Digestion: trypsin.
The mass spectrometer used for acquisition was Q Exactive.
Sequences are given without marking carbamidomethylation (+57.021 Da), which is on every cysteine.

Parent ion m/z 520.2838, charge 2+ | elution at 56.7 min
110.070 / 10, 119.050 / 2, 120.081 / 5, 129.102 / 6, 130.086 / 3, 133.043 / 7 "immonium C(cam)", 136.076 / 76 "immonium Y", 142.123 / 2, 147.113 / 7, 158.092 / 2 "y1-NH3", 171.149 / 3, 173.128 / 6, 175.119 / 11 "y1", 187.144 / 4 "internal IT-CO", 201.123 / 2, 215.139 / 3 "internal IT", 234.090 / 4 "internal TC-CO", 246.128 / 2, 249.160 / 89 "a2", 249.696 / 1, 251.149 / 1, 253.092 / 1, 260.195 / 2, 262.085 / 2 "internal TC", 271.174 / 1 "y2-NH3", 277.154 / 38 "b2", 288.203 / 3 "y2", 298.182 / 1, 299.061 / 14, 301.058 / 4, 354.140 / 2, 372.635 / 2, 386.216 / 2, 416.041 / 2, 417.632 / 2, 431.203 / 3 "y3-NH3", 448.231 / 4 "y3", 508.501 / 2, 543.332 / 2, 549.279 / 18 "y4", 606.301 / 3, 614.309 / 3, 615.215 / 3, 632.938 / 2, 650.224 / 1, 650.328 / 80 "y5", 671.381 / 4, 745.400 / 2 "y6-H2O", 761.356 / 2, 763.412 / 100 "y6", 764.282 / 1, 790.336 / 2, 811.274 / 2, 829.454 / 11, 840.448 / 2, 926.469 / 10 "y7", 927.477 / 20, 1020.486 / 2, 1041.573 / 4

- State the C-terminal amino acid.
  Arginine, symbol R.

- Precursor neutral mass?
  (m/z − 1.00728) × 2 = 1038.553 Da.

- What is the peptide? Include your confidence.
  LYITTCLR, very strong

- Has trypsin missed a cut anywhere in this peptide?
  No site was missed.

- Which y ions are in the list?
  y1, y2, y3, y4, y5, y6 and y7.

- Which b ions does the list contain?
  b2.

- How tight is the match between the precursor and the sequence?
  The m/z should be 520.2839 in theory, so the error is -0.1 ppm.